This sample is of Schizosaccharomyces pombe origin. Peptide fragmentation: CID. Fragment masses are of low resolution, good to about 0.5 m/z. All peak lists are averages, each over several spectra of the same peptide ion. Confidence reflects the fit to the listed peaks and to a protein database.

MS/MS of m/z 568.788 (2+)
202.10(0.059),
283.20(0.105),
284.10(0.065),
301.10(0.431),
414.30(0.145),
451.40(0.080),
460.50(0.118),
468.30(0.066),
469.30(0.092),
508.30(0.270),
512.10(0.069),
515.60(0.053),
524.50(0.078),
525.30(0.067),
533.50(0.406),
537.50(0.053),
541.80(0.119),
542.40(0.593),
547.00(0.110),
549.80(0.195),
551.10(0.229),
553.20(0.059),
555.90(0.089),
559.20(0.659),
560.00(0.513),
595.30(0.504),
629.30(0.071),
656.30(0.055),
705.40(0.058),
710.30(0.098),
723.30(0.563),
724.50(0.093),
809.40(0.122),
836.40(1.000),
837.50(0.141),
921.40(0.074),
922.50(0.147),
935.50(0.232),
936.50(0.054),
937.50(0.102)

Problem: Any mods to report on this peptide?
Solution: No reportable modification.

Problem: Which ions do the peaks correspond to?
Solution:
451.40 → y3 +FER
508.30 → y4 +G
595.30 → y5 +S
723.30 → y6 +Q
836.40 → y7 +L
935.50 → y8 +V
468.30 → y8++
202.10 → b2 +NS
301.10 → b3 +V
414.30 → b4 +L
542.40 → b5 +Q
629.30 → b6 +S
705.40 → y6-H2O
283.20 → b3-H2O
837.50 → y7 iso1
936.50 → y8 iso1

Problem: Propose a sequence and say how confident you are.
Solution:
- NSVLQSGFER (prob. 0.99)

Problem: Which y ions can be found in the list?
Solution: y3, y4, y5, y6, y7 and y8.

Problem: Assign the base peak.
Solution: m/z 836.40 corresponds to y7, i.e. the last 7 residues (LQSGFER), charge 1+.